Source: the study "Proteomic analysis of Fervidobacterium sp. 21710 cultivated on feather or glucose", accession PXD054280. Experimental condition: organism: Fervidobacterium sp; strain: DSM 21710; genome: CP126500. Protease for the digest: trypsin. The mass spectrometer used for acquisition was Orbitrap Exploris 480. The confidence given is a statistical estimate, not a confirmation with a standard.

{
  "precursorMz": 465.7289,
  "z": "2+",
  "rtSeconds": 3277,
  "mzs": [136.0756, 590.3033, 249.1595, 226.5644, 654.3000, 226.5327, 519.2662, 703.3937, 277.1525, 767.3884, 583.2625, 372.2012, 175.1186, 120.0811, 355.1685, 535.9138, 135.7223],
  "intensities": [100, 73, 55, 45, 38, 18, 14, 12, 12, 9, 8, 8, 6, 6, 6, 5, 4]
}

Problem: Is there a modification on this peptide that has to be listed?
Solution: Yes: oxidation on M6.

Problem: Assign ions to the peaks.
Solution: 175.1186 y1+; 583.2625 y4+; 654.3000 y5+; 767.3884 y6+; 277.1525 b2+; 519.2662 y4-CH4SO+; 590.3033 y5-CH4SO+; 249.1595 a2+; 120.0811 immonium F; 136.0756 immonium Y

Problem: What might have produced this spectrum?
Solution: YLAFNM(ox)R
How sure: high, 85%
Other possibilities: YIAFNM(ox)R, very low, 10%

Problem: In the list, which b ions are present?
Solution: b2.

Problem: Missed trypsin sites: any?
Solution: The peptide contains none.

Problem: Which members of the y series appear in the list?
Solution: y1, y4, y5 and y6.